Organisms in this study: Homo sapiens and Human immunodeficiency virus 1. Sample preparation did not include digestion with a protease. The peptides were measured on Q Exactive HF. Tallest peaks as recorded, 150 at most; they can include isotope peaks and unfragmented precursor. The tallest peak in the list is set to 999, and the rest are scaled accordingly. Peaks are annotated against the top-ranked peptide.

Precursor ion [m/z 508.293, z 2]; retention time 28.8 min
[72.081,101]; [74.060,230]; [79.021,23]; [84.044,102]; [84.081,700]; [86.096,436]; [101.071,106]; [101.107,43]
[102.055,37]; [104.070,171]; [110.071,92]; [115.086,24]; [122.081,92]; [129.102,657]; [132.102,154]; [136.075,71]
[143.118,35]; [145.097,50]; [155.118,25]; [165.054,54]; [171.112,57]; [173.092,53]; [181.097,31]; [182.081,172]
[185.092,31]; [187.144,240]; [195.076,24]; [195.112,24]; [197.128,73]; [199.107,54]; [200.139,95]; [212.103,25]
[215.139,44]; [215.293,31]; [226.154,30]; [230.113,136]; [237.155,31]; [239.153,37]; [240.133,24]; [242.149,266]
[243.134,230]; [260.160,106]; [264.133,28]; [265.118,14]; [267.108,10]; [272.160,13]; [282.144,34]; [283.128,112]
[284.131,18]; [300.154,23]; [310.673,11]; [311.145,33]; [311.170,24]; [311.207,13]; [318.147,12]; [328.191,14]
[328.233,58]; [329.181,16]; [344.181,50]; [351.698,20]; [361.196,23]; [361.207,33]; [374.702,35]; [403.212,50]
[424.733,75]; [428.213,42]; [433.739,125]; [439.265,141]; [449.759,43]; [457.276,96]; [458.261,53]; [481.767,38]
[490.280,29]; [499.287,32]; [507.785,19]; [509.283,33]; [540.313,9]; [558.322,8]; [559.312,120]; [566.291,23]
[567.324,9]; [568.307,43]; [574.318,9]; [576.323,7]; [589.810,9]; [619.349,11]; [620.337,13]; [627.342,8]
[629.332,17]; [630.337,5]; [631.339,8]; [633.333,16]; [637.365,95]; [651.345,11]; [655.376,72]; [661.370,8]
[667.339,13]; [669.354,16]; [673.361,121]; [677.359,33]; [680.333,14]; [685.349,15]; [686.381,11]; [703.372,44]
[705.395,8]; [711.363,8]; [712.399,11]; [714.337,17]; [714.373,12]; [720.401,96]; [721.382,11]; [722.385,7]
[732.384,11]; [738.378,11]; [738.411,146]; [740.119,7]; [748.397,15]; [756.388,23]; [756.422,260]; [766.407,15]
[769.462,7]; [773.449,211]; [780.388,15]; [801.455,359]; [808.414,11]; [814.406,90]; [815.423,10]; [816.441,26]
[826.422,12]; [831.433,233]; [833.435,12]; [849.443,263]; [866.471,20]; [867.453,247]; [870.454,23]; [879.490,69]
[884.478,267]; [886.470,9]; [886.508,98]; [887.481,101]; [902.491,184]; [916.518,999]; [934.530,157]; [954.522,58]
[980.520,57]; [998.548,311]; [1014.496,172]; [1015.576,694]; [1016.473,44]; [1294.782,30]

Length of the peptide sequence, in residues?
9 residues.

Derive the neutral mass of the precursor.
Take the m/z, subtract 1.00728, multiply what remains by 2, and you get 1014.571 Da.

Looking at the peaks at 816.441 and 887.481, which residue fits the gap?
That is a gap of 71.040, so it matches alanine (A) (residue mass 71.037).

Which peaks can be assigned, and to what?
{"132.102": "y1+ +I", "260.160": "y2+ +Q", "361.207": "y3+ +T", "559.312": "y5+ +PT", "816.441": "y7+ +KE", "887.481": "y8+ +A", "200.139": "b2+ +KA", "328.233": "b3+ +K", "457.276": "b4+ +E", "655.376": "b6+ +PT", "328.191": "b6++", "756.422": "b7+ +T", "884.478": "b8+ +Q", "242.149": "y2-H2O+", "243.134": "y2-NH3+", "344.181": "y3-NH3+", "870.454": "y8-NH3+", "311.207": "b3-NH3+", "439.265": "b4-H2O+", "637.365": "b6-H2O+", "738.411": "b7-H2O+", "866.471": "b8-H2O+", "867.453": "b8-NH3+", "433.739": "b8-H2O++", "101.107": "a1+", "499.287": "p-H2O++", "1015.576": "p+", "282.144": "PTT-H2O internal", "300.154": "PTT internal", "311.170": "AKE-H2O internal", "329.181": "AKE internal", "428.213": "PTTQ internal", "74.060": "imm. T", "84.044": "imm. E-H2O", "84.081": "imm. K-NH3", "86.096": "imm. L/I", "101.071": "imm. Q", "102.055": "imm. E"}

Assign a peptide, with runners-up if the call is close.
- KAKEPTTQI, probability 0.99

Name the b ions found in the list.
b2, b3, b4, b6, b7 and b8.

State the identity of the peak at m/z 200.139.
m/z 200.139 represents b2+, namely the first 2 residues (KA), charge 1+.